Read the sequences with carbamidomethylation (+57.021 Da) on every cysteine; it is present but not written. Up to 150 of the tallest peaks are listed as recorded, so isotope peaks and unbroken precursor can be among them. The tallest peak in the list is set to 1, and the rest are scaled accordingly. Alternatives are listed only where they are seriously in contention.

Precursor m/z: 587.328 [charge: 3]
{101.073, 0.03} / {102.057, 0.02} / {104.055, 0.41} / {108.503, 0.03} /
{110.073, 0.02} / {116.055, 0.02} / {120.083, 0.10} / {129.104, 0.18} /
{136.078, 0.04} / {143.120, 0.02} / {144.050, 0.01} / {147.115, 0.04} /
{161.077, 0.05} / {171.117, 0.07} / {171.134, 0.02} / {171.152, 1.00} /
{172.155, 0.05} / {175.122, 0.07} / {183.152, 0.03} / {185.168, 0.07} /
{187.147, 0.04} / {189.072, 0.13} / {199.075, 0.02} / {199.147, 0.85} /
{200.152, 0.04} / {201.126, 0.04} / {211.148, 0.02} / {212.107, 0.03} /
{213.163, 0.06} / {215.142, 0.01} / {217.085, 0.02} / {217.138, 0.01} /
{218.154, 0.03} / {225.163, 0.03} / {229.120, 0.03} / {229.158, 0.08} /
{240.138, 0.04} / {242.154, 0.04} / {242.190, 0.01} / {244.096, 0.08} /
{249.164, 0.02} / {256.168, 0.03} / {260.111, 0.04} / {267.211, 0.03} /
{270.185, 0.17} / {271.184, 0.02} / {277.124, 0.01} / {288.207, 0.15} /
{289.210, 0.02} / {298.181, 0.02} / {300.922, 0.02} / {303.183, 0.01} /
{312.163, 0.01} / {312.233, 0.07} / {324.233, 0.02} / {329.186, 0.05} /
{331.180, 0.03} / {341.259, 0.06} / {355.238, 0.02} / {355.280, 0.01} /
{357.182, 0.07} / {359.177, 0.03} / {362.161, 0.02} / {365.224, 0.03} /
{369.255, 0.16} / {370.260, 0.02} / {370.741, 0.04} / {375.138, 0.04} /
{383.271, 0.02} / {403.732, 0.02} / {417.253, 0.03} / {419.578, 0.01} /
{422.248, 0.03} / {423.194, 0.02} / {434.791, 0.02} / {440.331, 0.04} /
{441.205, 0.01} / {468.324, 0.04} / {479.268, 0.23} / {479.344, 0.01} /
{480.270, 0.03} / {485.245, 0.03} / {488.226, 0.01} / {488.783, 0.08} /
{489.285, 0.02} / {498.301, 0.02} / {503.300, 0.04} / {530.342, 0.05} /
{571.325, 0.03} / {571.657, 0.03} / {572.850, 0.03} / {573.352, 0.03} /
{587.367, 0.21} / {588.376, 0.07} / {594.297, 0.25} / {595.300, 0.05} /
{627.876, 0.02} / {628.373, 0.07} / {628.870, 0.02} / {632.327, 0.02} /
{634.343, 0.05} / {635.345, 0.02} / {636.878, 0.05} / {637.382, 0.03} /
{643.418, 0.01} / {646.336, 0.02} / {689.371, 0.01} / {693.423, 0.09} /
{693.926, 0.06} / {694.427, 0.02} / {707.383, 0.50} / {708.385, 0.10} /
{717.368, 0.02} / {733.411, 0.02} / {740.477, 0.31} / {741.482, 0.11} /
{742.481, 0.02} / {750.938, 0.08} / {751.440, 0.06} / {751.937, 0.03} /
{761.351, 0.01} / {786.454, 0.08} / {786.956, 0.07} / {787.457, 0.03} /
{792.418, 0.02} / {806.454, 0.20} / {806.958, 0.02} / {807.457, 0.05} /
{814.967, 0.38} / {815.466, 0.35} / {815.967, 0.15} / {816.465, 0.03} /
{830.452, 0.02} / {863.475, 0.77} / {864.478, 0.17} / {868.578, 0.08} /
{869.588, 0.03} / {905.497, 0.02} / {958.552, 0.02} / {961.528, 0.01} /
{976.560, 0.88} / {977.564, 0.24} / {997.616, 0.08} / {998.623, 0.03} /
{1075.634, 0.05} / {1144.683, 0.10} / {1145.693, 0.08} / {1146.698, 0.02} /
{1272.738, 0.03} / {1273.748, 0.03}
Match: MGADLQFEKPILELR
How sure: high
Monoisotopic mass: 1758.9338 Da
Bonds covered: 14 of 14
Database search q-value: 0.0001
Source protein: Acetyl-coenzyme A carboxylase carboxyl transferase subunit alpha (accA, A0A1D2LE85)
Protein's organism: Brochothrix thermosphacta
Precursor neutral mass: 1758.962 Da
Assignments:
| m/z | ion |
|---|---|
| 101.07 | Q immonium |
| 102.06 | E immonium |
| 104.06 | M immonium |
| 120.08 | F immonium |
| 161.08 | a2 |
| 175.12 | y1 |
| 189.07 | b2 |
| 244.10 | internal-GAD |
| 260.11 | b3 |
| 271.18 | y2-NH3 |
| 288.21 | y2 |
| 289.21 | y2 isotope |
| 324.23 | internal-PIL |
| 357.18 | internal-DLQ |
| 370.74 | y6^2+ |
| 375.14 | b4 |
| 417.25 | y3 |
| 434.79 | y7^2+ |
| 488.23 | b5 |
| 530.34 | y4 |
| 572.85 | y9^2+ |
| 573.35 | y9^2+ isotope |
| 627.88 | y10-H2O^2+ |
| 636.88 | y10^2+ |
| 637.38 | y10^2+ isotope |
| 643.42 | y5 |
| 693.42 | y11^2+ |
| 693.93 | y11^2+ isotope |
| 694.43 | y11^2+ 2nd isotope |
| 740.48 | y6 |
| 741.48 | y6 isotope |
| 742.48 | y6 2nd isotope |
| 750.94 | y12^2+ |
| 751.44 | y12^2+ isotope |
| 751.94 | y12^2+ 2nd isotope |
| 786.45 | y13^2+ |
| 786.96 | y13^2+ isotope |
| 787.46 | y13^2+ 2nd isotope |
| 806.45 | y14-NH3^2+ |
| 806.96 | y14-NH3^2+ isotope |
| 814.97 | y14^2+ |
| 815.47 | y14^2+ isotope |
| 815.97 | y14^2+ 2nd isotope |
| 816.47 | y14^2+ 3rd isotope |
| 868.58 | y7 |
| 869.59 | y7 isotope |
| 997.62 | y8 |
| 998.62 | y8 isotope |
| 1144.68 | y9 |
| 1145.69 | y9 isotope |
| 1146.70 | y9 2nd isotope |
Likely also present: VVLGVLDGGFAK (2+, m/z 587.85): y1 147.12, b2 199.15, y2 218.15, b3 312.23, y3 365.22, b4 369.26, y4 422.25, b5 468.32, y5 479.27, y6 594.30, y7 707.38, y9 863.48, y10 976.56, y11 1075.63

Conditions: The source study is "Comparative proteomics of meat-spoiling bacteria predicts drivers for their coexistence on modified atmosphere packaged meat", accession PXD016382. Experimental condition: material: bacterial cells; medium: meat simulation medium; time: exponential growth phase. The peptides result from digestion with trypsin. Run on Q Exactive HF-X, fragmented with HCD.